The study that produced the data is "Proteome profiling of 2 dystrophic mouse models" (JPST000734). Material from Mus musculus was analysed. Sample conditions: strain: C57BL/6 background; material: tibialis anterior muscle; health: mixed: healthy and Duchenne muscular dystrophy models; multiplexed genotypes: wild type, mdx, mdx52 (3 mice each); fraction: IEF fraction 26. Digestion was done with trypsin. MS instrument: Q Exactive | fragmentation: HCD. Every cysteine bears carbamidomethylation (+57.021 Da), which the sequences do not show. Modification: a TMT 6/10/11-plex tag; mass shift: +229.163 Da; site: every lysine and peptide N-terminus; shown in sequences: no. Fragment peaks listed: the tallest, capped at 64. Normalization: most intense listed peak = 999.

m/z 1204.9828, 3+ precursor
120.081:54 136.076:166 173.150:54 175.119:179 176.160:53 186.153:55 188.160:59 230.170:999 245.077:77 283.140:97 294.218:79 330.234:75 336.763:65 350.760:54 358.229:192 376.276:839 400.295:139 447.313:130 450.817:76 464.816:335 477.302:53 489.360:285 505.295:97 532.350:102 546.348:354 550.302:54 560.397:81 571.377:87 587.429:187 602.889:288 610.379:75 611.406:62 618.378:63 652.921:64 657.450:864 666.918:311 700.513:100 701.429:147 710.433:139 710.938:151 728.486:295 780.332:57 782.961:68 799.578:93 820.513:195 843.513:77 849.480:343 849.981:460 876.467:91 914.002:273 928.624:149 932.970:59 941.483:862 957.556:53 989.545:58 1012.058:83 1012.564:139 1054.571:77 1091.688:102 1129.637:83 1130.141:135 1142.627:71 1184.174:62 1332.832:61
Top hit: KIVEFLQSFDEITAM(ox)TGDGVNDAPALK
Conf.: good
Alternative assignments: nothing close
PTMs: oxidation on M15
Elemental formula: C153[13C]12H265N34[15N]3O50S
Calculated monoisotopic mass: 3611.9365 Da
Intensity explained: 41%
Species: Mus musculus
Fragment matches: [(120.08, "immonium F"), (230.17, "cleaved tag"), (294.22, "b1^2"), (350.76, "b2^2"), (376.28, "y1"), (400.30, "b3^2"), (464.82, "b4^2"), (489.36, "y2"), (560.40, "y3"), (587.43, "b1"), (657.45, "y4"), (700.51, "b2"), (728.49, "y5"), (799.58, "b3"), (843.51, "y6"), (928.62, "b4"), (957.56, "y7")]